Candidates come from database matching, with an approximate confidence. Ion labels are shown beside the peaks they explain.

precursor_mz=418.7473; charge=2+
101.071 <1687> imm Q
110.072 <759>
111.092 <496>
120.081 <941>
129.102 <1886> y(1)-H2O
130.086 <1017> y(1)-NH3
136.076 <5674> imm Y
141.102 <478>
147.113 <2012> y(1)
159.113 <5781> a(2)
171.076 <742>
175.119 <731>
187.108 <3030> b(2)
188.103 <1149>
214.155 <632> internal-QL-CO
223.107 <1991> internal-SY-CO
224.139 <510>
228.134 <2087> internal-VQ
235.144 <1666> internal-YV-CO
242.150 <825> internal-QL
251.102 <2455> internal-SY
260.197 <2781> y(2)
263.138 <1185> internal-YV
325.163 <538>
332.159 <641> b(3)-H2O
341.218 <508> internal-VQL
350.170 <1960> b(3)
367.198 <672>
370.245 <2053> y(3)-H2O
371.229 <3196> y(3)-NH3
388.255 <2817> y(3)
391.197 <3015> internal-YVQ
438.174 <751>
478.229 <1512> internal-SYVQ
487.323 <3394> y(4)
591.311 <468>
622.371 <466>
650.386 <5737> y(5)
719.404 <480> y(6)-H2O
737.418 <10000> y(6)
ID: VSYVQLK, probability 0.99
Formula: C39H65N9O11
Precursor mass error: -0.4 ppm
Share of listed intensity explained: 89%
Cleavages seen: 6 of 6
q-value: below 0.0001
Source protein: Desmoplakin (DSP, P15924)
Precursor neutral mass: 835.480 Da

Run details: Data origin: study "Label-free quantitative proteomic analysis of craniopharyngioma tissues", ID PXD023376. The analysed material came from Homo sapiens. Label-free proteomic comparison of the two craniopharyngioma subtypes, adamantinomatous (ACP) and papillary (PCP), using frozen tumor tissue. Six ACP and six PCP tumors were each analysed by single-run LC-MS/MS to find subtype-associated protein changes. Frozen tumor tissue digested with trypsin; label-free nanoLC-MS/MS on Ultimate 3000 RSLC with EASY-Spray C18 50 cm column coupled to Q Exactive Plus, data-dependent top-15 HCD acquisition. Sample details: material: tumor tissue; clinical group: papillary craniopharyngioma. Enzyme: trypsin. The mass spectrometer used was Q Exactive Plus, with HCD as the fragmentation method.